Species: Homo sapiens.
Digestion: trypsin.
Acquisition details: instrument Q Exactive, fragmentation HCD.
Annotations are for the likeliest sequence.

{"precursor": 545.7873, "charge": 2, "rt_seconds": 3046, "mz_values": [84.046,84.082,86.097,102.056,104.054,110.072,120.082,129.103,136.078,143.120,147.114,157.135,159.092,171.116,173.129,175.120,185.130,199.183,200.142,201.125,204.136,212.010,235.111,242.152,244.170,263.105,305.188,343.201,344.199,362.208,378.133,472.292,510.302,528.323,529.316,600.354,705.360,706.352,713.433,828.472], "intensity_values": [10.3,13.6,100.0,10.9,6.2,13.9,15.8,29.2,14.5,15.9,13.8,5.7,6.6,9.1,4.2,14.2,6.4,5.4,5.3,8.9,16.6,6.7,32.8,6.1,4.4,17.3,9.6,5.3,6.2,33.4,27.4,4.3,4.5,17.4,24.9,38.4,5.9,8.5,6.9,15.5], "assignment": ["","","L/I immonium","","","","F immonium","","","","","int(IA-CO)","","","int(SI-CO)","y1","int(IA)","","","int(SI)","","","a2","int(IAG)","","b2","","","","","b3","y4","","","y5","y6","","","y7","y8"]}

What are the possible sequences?
DFDIAGPSIR (confidence 99%)

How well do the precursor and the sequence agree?
A theoretical m/z of 545.7800 puts the error at +13.4 ppm.